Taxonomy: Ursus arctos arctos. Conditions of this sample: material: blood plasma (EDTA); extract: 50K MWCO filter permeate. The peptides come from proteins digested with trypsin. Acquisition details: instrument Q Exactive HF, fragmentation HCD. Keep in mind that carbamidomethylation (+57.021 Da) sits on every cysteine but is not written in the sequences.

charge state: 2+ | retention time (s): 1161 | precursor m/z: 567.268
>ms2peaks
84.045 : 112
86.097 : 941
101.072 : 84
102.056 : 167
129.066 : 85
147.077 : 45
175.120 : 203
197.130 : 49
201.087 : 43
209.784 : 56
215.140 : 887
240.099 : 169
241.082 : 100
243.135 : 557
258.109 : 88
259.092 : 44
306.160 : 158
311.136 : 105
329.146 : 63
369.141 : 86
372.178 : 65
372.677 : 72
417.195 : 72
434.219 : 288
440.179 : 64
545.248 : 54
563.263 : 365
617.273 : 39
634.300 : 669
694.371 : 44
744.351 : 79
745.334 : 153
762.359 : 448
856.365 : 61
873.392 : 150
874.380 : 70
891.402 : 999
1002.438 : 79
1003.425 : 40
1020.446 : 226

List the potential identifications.
LEEQAEQMR
Estimated probability: 0.99

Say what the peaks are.
m/z 84.05: E-H2O immonium
m/z 86.10: L/I immonium
m/z 101.07: Q immonium
m/z 102.06: E immonium
m/z 175.12: y1+
m/z 201.09: int(AE)
m/z 215.14: a2+
m/z 240.10: int(EQ-H2O)
m/z 241.08: int(EE-H2O)
m/z 243.14: b2+
m/z 258.11: int(EQ)
m/z 259.09: int(EE)
m/z 306.16: y2+
m/z 311.14: int(EQA-H2O)
m/z 329.15: int(EQA)
m/z 372.18: b3+
m/z 372.68: y6-H2O++
m/z 417.20: y3-NH3+
m/z 434.22: y3+
m/z 545.25: y4-H2O+
m/z 563.26: y4+
m/z 617.27: y5-NH3+
m/z 634.30: y5+
m/z 744.35: y6-H2O+
m/z 745.33: y6-NH3+
m/z 762.36: y6+
m/z 873.39: y7-H2O+
m/z 874.38: y7-NH3+
m/z 891.40: y7+
m/z 1002.44: y8-H2O+
m/z 1003.43: y8-NH3+
m/z 1020.45: y8+

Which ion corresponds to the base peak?
The ion observed at m/z 891.402 is y7+. It represents the last 7 residues (EQAEQMR), charge 1+.

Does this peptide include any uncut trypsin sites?
There are none.